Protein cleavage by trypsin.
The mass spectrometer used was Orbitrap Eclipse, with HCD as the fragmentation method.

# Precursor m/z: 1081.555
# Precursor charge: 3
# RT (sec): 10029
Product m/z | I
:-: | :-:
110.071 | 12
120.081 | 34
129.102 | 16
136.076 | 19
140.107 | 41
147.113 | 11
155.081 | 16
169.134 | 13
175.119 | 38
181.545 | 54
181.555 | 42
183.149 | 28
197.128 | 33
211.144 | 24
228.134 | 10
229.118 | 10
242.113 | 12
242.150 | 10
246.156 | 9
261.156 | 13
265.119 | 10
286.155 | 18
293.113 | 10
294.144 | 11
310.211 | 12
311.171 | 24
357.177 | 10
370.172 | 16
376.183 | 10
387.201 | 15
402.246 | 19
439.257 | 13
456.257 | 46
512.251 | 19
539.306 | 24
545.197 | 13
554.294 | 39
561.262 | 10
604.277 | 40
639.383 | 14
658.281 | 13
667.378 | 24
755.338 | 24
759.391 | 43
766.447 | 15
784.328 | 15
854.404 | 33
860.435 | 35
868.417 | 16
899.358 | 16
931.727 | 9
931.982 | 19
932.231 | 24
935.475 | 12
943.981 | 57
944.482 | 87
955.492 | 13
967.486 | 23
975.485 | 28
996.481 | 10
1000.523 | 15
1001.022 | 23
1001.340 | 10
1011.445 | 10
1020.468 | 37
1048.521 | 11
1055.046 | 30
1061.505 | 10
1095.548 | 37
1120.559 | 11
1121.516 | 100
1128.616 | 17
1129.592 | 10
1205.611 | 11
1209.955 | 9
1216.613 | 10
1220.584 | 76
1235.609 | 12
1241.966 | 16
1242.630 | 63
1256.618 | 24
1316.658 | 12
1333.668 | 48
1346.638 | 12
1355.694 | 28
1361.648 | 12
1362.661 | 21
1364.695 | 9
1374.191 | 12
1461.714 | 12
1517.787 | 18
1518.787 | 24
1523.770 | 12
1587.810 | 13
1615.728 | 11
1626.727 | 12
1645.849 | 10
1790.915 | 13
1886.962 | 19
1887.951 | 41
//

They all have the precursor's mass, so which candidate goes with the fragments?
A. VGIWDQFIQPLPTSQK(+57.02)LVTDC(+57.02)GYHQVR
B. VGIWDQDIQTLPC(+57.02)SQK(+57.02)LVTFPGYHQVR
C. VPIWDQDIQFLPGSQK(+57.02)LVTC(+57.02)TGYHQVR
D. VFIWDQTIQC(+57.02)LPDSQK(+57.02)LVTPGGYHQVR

C, i.e. VPIWDQDIQFLPGSQK(+57.02)LVTC(+57.02)TGYHQVR. The matched b and y ions number 6 for A, 7 for B, 26 for C and 6 for D.

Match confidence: 90%
Peaks accounted for: y(1) = 175.119; y(3) = 402.246; y(4) = 539.306; y(6) = 759.391; y(7) = 860.435; y(8) = 1020.468; y(9) = 1121.516; y(9)^2 = 561.262; y(10) = 1220.584; y(11) = 1333.668; y(12) = 1518.787; y(15) = 1790.915; y(16) = 1887.951; y(16)^2 = 944.482; y(17)^2 = 1001.022; y(22)^2 = 1316.658; y(23)^2 = 1374.191; y(25)^2 = 1523.770; b(2) = 197.128; b(3) = 310.211; b(7) = 854.404; b(8) = 967.486; b(9) = 1095.548; b(10) = 1242.630; b(11) = 1355.694; b(16)^2 = 955.492; y(16)-H2O^2 = 935.475; y(19)-H2O^2 = 1129.592; a(2) = 169.134; internal-PG = 155.081; internal-PI-CO = 183.149; internal-PI = 211.144; internal-QV = 228.134; internal-DI = 229.118; internal-PGS = 242.113; internal-IQ = 242.150; internal-QDI = 357.177; internal-PGSQ = 370.172; internal-PIWD = 512.251; internal-WDQD = 545.197; internal-PIWDQD = 755.338; immonium H = 110.071; immonium F = 120.081; immonium Y = 136.076